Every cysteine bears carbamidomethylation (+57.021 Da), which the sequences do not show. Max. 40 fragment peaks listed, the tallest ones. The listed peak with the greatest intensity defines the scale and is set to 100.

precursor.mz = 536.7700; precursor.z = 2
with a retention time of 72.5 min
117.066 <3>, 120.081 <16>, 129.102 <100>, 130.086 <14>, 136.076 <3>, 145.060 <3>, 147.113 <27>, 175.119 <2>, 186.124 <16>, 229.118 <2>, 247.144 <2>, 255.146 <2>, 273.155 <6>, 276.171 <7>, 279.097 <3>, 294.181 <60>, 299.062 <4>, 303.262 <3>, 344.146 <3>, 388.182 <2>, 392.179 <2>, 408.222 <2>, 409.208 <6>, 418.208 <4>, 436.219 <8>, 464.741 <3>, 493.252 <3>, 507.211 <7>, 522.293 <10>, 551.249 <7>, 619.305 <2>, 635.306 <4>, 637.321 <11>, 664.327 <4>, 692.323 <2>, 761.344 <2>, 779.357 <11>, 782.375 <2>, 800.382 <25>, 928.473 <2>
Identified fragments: 147.113 -> y1+ +K, 294.181 -> y2+ +F, 409.208 -> y3+ +D, 522.293 -> y4+ +L, 637.321 -> y5+ +D, 800.382 -> y6+ +Y, 928.473 -> y7+ +K, 464.741 -> y7++, 493.252 -> y8++ +G, 145.060 -> b2+ +SG, 273.155 -> b3+ +K, 436.219 -> b4+ +Y, 551.249 -> b5+ +D, 664.327 -> b6+ +L, 779.357 -> b7+ +D, 129.102 -> y1-H2O+, 130.086 -> y1-NH3+, 276.171 -> y2-H2O+, 392.179 -> y3-NH3+, 619.305 -> y5-H2O+, 782.375 -> y6-H2O+, 255.146 -> b3-H2O+, 418.208 -> b4-H2O+, 761.344 -> b7-H2O+, 117.066 -> a2+, 408.222 -> a4+, 186.124 -> internal GK, 229.118 -> internal DL, 279.097 -> internal YD, 344.146 -> internal DLD, 507.211 -> internal YDLD, 120.081 -> F immonium, 136.076 -> Y immonium
Best hit: SGKYDLDFK (prob. 0.99)
Formula: C49H73N11O16
Monoisotopic mass: 1071.5237 Da
Error: +1.7 ppm
Cleavages seen: 8 of 8
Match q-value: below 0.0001
Protein: Alpha-enolase (ENO1, P06733)
Taxon: Homo sapiens
Precursor neutral mass: 1071.525 Da
Order taken from the database: none

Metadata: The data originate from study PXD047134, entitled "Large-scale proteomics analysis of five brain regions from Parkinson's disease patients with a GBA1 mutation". Source species: Homo sapiens. Sample conditions: material: brain tissue; clinical group: control. The proteins underwent trypsin digestion. Spectra from Q Exactive HF, fragmentation method HCD.